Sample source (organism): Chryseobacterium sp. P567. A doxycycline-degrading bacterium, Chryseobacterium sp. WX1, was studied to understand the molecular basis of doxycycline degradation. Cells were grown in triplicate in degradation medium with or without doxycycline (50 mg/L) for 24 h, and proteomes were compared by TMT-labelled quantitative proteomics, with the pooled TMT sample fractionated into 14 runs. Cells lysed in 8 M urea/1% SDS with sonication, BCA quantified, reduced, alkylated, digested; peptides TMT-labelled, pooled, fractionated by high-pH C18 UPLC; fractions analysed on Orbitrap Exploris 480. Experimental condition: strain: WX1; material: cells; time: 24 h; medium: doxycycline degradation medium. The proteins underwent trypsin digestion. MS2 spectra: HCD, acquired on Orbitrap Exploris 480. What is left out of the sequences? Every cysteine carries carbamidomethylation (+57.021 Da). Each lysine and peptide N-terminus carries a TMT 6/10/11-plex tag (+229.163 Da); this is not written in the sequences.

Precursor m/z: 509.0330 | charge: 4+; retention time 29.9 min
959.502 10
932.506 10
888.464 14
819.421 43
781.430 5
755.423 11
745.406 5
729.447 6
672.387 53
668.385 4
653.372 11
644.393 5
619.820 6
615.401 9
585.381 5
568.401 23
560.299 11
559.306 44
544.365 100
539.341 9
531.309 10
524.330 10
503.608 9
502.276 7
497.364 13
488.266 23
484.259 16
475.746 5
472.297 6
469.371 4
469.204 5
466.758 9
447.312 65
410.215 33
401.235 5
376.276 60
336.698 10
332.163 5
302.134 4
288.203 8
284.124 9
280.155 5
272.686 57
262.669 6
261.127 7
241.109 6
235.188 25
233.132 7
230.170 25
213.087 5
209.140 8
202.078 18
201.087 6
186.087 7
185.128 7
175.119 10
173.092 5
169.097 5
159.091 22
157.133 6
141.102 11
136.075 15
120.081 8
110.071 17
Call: GNSALM[Oxidation]IAETANAPAK (confidence 99%)
PTMs: oxidation on M6
Formula: C81[13C]8H151N21[15N]2O28S
Monoisotopic mass: 2032.1029 Da
Share of listed intensity explained: 62%
Interpreted peaks:
ion	m/z
int(AP-CO)	141.102
int(AL-CO)	157.133
int(AP)	169.097
int(TA)	173.092
int(AL)	185.128
int(AN)	186.087
int(AE)	201.087
cleaved tag	230.170
int(LM[Oxidation]-CO)	233.132
int(LM[Oxidation])	261.127
y3++	272.686
int(AET-H2O)	284.124
int(AET)	302.134
int(ALM[Oxidation])	332.163
y1+	376.276
b2+	401.235
y2+	447.312
b3+	488.266
a4+	531.309
y3+	544.365
b4+	559.306
y4+	615.401
a5+	644.393
b5+	672.387
y5+	729.447
b6-CH4SO+	755.423
b6+	819.421
b7+	932.506